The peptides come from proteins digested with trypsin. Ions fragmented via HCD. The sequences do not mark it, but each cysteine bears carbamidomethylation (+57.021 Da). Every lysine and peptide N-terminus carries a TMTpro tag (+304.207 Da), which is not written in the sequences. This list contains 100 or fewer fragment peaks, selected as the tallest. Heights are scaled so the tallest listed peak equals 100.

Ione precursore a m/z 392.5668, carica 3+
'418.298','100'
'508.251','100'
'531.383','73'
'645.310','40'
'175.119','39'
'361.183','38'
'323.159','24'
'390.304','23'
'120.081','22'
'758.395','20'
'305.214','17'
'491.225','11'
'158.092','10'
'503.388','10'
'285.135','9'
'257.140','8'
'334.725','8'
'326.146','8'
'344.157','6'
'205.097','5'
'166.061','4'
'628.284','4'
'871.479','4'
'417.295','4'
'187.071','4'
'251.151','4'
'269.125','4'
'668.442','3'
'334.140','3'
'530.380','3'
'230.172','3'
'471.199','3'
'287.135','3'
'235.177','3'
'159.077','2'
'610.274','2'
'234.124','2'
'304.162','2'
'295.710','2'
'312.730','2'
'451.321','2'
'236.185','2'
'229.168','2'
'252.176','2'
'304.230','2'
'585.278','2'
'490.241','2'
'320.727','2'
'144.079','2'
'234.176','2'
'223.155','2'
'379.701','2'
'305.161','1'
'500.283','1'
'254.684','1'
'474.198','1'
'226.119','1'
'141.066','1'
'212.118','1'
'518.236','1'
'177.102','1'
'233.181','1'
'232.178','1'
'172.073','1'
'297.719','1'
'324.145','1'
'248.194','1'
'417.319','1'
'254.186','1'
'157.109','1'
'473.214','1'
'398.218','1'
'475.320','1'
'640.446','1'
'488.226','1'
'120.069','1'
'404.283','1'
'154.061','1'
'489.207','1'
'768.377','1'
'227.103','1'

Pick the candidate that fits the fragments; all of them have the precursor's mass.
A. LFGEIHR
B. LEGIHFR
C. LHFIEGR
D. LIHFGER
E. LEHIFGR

D. Matched fragment ions of the b and y series: 4 for A, 4 for B, 5 for C, 12 for D and 4 for E.

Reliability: 0.99
Ions assigned:
175.119	y1
304.162	y2
361.183	y3
508.251	y4
645.310	y5
323.159	y5(2+)
758.395	y6
379.701	y6(2+)
418.298	b1
531.383	b2
668.442	b3
334.725	b3(2+)
157.109	y1-18
158.092	y1-17
287.135	y2-17
344.157	y3-17
490.241	y4-18
491.225	y4-17
628.284	y5-17
390.304	a1
503.388	a2
640.446	a3
159.077	internal-GE-28
177.102	internal-FG-28
187.071	internal-GE
205.097	internal-FG
223.155	internal-IH-28
251.151	internal-IH
257.140	internal-HF-28
285.135	internal-HF
334.140	internal-FGE
398.218	internal-IHF
471.199	internal-HFGE
120.081	immonium F
305.214	tag ion